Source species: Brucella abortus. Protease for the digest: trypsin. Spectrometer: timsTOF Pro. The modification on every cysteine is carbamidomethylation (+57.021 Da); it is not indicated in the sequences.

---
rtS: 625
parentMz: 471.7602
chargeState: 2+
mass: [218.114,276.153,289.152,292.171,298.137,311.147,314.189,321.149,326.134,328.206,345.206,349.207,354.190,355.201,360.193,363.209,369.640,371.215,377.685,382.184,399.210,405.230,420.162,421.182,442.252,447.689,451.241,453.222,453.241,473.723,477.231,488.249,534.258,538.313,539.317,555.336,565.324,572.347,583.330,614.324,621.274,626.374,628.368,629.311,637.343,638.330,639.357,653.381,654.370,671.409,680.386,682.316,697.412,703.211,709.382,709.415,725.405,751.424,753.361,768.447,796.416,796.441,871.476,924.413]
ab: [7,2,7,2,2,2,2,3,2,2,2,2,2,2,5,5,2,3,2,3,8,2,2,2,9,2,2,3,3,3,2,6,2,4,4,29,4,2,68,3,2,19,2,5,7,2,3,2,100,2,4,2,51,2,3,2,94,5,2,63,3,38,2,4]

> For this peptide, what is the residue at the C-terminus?
Residue: glutamine (Q).

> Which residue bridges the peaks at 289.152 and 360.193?
The spacing comes out at 71.041. That corresponds to alanine (A), residue mass 71.037.

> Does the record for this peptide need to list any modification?
No modification to report.

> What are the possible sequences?
RGNAAIAAAQ
Assignment confidence: high, 99%

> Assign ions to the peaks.
654.37 [b7] | 725.41 [b8] | 583.33 [b6] | 768.45 [a9] | 697.41 [a8] | 796.44 [b9] | 555.34 [a6] | 626.37 [a7] | 399.21 [b4] | 218.11 [y2] | 637.34 [b7-NH3] | 289.15 [y3] | 363.21 [b8++] | 360.19 [y4] | 565.32 [b6-H2O] | 382.18 [b4-NH3] | 453.22 [b5-NH3] | 371.22 [a4] | 292.17 [b6++] | 311.15 [b3-NH3]

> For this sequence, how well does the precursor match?
Theory gives m/z 471.7594; the error is then +1.7 ppm.

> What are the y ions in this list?
y2, y3 and y4.

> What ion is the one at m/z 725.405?
At m/z 725.405: b8, corresponding to the first 8 residues (RGNAAIAA), charge 1+.

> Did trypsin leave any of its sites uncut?
It contains 1, located after R1.